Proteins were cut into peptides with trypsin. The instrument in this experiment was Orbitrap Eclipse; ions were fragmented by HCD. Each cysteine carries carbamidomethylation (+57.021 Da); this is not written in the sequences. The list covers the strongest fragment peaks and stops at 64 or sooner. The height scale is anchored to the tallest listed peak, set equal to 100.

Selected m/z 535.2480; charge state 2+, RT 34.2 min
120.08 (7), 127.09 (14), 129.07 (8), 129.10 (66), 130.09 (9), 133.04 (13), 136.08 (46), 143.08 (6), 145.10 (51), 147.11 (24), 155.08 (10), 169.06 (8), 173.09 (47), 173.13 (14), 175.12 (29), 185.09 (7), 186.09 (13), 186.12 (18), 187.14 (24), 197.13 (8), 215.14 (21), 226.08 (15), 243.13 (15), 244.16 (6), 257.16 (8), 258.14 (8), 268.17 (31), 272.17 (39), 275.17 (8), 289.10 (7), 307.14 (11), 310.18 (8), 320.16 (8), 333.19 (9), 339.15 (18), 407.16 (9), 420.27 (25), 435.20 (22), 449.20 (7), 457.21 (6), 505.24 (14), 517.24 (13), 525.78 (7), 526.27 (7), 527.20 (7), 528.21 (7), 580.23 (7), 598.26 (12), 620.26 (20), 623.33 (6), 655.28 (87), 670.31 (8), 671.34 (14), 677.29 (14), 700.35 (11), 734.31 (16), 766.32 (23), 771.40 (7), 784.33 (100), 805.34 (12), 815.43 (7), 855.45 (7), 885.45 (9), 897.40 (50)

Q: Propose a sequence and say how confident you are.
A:
  ATIEGYCQK	near certain, 99%

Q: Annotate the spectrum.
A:
147.11,y1+
275.17,y2+
435.20,y3+
598.26,y4+
655.28,y5+
784.33,y6+
897.40,y7+
449.20,y7++
173.09,b2+
129.10,y1-H2O+
130.09,y1-NH3+
257.16,y2-H2O+
258.14,y2-NH3+
766.32,y6-H2O+
155.08,b2-H2O+
268.17,b3-H2O+
145.10,a2+
187.14,internal-TI-CO
197.13,internal-TI-H2O
215.14,internal-TI
243.13,internal-IE
289.10,internal-CQ
133.04,immonium C(cam)
136.08,immonium Y

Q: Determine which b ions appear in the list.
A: b2.

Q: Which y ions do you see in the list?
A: y1, y2, y3, y4, y5, y6 and y7.

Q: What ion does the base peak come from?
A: Peak m/z 784.33 -> y6+: the last 6 residues (EGYCQK), charge 1+.